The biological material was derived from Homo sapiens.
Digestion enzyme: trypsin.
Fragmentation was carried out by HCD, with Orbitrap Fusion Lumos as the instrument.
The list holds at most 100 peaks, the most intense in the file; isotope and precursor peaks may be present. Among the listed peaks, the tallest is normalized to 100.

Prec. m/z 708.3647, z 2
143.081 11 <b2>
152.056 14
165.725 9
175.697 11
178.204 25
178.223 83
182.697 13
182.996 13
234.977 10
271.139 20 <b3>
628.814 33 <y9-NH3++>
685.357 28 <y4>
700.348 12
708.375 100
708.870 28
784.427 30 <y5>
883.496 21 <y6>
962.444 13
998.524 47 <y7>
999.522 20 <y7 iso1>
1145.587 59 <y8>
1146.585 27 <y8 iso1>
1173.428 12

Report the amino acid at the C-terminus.
Arginine, R.

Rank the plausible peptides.
AAQFDVVK(gg)HMR [almost certain]